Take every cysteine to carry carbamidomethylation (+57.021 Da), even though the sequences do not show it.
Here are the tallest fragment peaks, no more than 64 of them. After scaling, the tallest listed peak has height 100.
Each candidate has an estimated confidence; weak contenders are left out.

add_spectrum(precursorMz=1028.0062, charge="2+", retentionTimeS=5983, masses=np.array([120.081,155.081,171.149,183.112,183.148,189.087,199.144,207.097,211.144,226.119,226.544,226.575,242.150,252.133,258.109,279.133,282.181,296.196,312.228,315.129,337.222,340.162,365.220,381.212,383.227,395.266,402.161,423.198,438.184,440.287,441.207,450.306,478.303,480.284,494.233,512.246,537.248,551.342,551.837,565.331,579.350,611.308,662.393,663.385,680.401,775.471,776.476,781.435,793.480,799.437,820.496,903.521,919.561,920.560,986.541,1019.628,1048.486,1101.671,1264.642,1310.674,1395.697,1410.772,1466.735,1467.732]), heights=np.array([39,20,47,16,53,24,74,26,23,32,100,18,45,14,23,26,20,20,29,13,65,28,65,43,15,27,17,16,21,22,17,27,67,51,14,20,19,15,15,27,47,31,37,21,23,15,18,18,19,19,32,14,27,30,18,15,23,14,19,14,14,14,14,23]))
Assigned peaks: 986.54 [y9], 1264.64 [y11], 1395.70 [y12], 1466.74 [y13], 120.08 [immonium F], 1467.73 [y13 13C]
Interpretation: SSSDVIAMFMGWGGVLIER - tentative

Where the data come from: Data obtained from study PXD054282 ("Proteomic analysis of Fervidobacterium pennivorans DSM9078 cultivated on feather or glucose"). The sample comes from Fervidobacterium pennivorans DSM 9078. Sample conditions: strain: DSM 9078; genome: CP003260. The protease used was trypsin. The mass spectrometer used for acquisition was Orbitrap Exploris 480.